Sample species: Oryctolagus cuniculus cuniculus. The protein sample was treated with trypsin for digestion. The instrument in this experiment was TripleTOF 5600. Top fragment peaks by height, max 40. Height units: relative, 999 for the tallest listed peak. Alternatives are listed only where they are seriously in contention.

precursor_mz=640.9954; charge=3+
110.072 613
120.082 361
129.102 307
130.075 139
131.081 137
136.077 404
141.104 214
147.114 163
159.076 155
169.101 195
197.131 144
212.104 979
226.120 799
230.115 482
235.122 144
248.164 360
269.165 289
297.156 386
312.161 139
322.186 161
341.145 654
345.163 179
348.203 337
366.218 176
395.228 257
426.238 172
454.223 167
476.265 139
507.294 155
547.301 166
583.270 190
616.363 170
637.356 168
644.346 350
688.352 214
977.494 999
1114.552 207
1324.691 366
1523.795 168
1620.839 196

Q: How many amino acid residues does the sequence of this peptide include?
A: 19 amino acid residues.

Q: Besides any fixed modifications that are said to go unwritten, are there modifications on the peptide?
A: No reportable modification.

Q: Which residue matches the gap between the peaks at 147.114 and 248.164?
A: That is a gap of 101.050, so it matches threonine (T) (residue mass 101.048).

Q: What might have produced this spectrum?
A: ASAAPAGAPLHPQDLEFTK
Est. probability: 0.99

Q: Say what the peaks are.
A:
y1 147.114
y2 248.164
y3 395.228
y5 637.356
y8 977.494
y9 1114.552
y11 1324.691
y14 1523.795
y15 1620.839
b2 159.076
b3 230.115
y1-18 129.102
b3-18 212.104
a2 131.081
internal-PQ 226.120
internal-APAG 297.156
internal-PQD 341.145
internal-PLH 348.203
internal-LHPQ 476.265
internal-PAGAPL 507.294
internal-PQDLE 583.270
immonium H 110.072
immonium F 120.082

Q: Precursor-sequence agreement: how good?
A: Calculated m/z 640.9987 implies an error of -5.1 ppm.

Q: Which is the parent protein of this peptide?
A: Cytochrome b-c1 complex subunit 2, mitochondrial (LOC100347143, G1SKN0), residues 24 to 42.

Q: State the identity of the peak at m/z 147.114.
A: m/z 147.114 is y1: the last residue (K), charge 1+.

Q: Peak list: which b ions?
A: b2 and b3.